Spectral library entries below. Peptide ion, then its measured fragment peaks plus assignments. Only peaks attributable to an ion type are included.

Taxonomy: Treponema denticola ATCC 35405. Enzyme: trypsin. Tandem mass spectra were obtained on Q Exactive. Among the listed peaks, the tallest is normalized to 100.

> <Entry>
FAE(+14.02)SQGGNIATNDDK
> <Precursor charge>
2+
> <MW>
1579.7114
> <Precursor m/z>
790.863
* 120.081(100) <immonium F>
* 129.102(34) <y(1)-H2O>
* 130.086(18) <y(1)-NH3>
* 147.113(34) <y(1)>
* 187.107(21) <AE(+14.02)-CO internal>
* 191.118(50) <a(2)>
* 198.087(8) <SQ-H2O internal>
* 203.103(3) <E(+14.02)S-CO internal>
* 213.087(22) <E(+14.02)S-H2O internal>
* 215.102(18) <AE(+14.02) internal>
* 216.098(19) <SQ internal>
* 219.113(46) <b(2)>
* 229.093(10) <GGN internal>
* 230.077(9) <ND internal>
* 231.097(7) <E(+14.02)S internal>
* 243.110(7) <QGG internal>
* 262.139(40) <y(2)>
* 284.125(9) <AE(+14.02)S-H2O internal>
* 302.135(3) <AE(+14.02)S internal>
* 342.177(9) <GGNI internal>
* 345.106(5) <NDD internal>
* 357.152(3) <QGGN internal>
* 359.156(10) <y(3)-H2O>
* 362.171(23) <b(3)>
* 377.167(20) <y(3)>
* 431.195(4) <b(4)-H2O>
* 446.153(8) <TNDD internal>
* 449.202(3) <b(4)>
* 474.183(11) <y(4)-NH3>
* 491.211(35) <y(4)>
* 557.759(8) <y(11)-H2O^2>
* 574.245(7) <y(5)-H2O>
* 575.232(10) <y(5)-NH3>
* 592.258(56) <y(5)>
* 645.286(9) <y(6)-H2O>
* 646.273(7) <y(6)-NH3>
* 663.294(68) <y(6)>
* 759.350(3) <y(7)-NH3>
* 776.380(15) <y(7)>
* 890.418(9) <y(8)>
* 947.448(12) <y(9)>
* 987.433(3) <y(10)-NH3>
* 1004.469(43) <y(10)>
* 1115.496(18) <y(11)-NH3>
* 1132.524(6) <y(11)>
* 1219.553(19) <y(12)>
* 1362.621(3) <y(13)>
Probability: 0.90